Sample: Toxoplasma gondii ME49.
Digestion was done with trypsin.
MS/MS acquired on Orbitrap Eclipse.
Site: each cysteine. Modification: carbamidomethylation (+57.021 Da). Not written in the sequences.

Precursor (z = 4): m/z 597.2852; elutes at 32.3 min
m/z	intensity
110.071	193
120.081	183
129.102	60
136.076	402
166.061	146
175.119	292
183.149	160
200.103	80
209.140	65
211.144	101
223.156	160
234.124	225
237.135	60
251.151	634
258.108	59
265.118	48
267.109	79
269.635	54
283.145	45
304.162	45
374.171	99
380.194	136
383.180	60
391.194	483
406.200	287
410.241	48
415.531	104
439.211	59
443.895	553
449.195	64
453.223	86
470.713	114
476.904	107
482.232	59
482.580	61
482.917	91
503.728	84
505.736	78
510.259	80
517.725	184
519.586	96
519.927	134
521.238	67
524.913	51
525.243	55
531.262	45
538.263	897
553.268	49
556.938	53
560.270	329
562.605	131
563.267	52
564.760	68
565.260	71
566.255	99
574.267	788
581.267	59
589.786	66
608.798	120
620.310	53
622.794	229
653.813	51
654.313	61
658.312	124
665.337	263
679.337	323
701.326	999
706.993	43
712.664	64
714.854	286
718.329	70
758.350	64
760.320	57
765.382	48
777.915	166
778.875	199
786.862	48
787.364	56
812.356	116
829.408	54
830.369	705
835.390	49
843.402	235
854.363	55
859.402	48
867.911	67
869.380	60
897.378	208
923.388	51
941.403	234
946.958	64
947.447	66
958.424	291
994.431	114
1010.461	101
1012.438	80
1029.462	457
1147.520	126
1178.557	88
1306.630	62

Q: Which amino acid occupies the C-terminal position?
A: R (arginine).

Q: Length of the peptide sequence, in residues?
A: The peptide has 20 residues.

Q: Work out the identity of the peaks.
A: y1 at 175.12; y2 at 304.16; y3 at 391.19; y4 at 538.26; y4++ at 269.64; y5 at 701.33; y6 at 830.37; y7 at 958.42; y8 at 1029.46; y10++ at 620.31; y14++ at 867.91; y16++ at 946.96; y18+++ at 712.66; y19+++ at 758.35; b2 at 251.15; b3 at 380.19; b5 at 581.27; b8 at 854.36; b9 at 1010.46; b9++ at 505.74; b10 at 1147.52; b10++ at 574.27; b10+++ at 383.18; b11++ at 622.79; b11+++ at 415.53; b12++ at 679.34; b12+++ at 453.22; b13++ at 714.85; b13+++ at 476.90; b14++ at 778.88; b14+++ at 519.59; b15++ at 843.40; b15+++ at 562.61; y3-NH3 at 374.17; y4-NH3 at 521.24; y6-H2O at 812.36; y7-NH3 at 941.40; y7-H2O++ at 470.71; y8-NH3 at 1012.44; y14-NH3++ at 859.40; b10-H2O++ at 565.26; a2 at 223.16; internal-PL-CO at 183.15; internal-AQ at 200.10; internal-PL at 211.14; internal-QE at 258.11; internal-HE at 267.11; internal-PLAQ at 410.24; H immonium at 110.07; F immonium at 120.08; Y immonium at 136.08

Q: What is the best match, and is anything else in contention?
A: LHENSASDRHPLAQEYFSER (confident, 99%)

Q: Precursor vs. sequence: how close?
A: The theoretical m/z is 597.2847, which gives an error of +0.8 ppm.

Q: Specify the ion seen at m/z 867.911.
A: At m/z 867.911 the ion is y14++, which denotes the last 14 residues (SDRHPLAQEYFSER), charge 2+.